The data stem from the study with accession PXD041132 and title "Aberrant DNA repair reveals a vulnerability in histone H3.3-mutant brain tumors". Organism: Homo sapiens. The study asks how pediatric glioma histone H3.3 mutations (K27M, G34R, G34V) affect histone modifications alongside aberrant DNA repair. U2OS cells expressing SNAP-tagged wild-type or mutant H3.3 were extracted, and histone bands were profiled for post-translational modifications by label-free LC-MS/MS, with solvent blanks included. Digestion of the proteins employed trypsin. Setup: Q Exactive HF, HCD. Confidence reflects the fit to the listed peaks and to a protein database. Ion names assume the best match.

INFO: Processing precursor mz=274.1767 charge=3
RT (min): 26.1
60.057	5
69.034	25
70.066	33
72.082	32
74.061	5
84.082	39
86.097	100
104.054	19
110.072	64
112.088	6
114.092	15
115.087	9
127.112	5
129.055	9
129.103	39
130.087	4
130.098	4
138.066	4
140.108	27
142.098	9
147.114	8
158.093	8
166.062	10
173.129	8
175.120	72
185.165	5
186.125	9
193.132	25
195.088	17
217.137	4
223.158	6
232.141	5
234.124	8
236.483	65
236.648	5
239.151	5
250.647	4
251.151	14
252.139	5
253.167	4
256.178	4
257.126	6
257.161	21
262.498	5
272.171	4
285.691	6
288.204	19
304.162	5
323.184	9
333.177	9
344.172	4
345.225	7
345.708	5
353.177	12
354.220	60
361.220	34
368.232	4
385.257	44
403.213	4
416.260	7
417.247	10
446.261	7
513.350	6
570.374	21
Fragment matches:
175.12,y1+
288.20,y2+
385.26,y3+
193.13,y3++
513.35,y4+
570.37,y5+
285.69,y5++
354.22,y6++
236.48,y6+++
251.15,b2+
158.09,y1-NH3+
368.23,y3-NH3+
345.71,y6-NH3++
223.16,a2+
186.13,internal-GK
195.09,internal-HG
323.18,internal-HGK
70.07,Imm-P
84.08,Imm-K-NH3
86.10,Imm-L/I
110.07,Imm-H
112.09,Imm-R-NH3
Candidates:
1. LHGKPIR (firm, 99%)
Mods: none
Calculated mass: 819.5079 Da
Mass error: +0.4 ppm
Share of listed intensity explained: 60%
Bonds covered: 6 of 6
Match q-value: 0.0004
Protein: Polypyrimidine tract-binding protein 1 (PTBP1, P26599)
Location: 425-431
Taxon: Homo sapiens
Order taken from the database: none